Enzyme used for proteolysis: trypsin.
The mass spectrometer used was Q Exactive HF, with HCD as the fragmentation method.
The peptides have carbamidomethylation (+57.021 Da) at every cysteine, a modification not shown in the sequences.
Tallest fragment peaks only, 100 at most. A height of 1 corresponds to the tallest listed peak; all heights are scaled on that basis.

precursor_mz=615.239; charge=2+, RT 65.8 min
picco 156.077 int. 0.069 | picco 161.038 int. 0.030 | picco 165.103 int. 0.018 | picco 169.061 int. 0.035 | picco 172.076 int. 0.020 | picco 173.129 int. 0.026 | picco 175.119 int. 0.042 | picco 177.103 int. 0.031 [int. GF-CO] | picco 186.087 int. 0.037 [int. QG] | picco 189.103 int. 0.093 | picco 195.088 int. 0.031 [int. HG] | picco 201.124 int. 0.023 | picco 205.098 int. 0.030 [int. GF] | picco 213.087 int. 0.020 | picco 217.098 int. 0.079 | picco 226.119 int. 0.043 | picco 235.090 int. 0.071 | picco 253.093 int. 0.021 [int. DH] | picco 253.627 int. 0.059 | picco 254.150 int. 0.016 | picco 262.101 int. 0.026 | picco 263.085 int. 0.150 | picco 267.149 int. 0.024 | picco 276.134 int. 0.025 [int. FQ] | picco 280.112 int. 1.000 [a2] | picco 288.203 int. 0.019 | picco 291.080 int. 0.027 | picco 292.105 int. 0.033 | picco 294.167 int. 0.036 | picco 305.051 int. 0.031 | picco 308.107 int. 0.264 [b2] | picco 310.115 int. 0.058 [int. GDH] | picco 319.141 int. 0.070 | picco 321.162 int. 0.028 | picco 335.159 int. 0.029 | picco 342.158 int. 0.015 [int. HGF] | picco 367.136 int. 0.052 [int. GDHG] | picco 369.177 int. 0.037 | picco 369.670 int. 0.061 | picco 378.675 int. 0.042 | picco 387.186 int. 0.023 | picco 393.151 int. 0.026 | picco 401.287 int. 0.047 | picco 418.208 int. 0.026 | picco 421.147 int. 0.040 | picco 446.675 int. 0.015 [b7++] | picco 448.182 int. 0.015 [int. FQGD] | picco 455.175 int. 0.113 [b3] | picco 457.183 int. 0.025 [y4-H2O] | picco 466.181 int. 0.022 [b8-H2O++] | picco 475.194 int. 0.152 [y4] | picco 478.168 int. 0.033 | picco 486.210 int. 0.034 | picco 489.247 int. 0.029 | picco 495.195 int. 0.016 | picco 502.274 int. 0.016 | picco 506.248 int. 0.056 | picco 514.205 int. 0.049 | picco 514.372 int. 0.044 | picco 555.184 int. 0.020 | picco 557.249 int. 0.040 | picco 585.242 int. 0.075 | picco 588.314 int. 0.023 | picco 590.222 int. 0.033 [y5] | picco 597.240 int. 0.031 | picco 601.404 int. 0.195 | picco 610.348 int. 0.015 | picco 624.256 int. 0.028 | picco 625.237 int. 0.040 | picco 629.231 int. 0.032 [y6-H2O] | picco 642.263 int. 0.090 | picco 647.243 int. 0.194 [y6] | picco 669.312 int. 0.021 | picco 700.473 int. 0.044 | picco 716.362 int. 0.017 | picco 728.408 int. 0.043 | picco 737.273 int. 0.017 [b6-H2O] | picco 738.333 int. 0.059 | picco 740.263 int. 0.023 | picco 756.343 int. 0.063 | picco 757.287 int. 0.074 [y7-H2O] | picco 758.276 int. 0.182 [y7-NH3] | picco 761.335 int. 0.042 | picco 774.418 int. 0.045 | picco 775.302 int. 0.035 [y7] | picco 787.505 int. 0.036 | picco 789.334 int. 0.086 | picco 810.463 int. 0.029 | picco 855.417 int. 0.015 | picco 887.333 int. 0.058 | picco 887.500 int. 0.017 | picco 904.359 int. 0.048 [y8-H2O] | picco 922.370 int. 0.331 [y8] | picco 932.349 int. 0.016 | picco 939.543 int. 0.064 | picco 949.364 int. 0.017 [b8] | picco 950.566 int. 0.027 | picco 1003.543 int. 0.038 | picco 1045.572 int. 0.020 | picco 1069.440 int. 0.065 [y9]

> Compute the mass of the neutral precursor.
That works out to 1228.463 Da: (m/z − 1.00728) × 2.

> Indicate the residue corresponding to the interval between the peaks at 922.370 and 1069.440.
That is a gap of 147.070, so it matches phenylalanine (F) (residue mass 147.068).

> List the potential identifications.
CFFQGDHGFD
P(correct): 99%

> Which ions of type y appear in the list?
y4, y5, y6, y7, y8 and y9.

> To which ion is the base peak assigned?
m/z: 280.112 | Ion: a2 | Description: the first 2 residues (CF), charge 1+, minus CO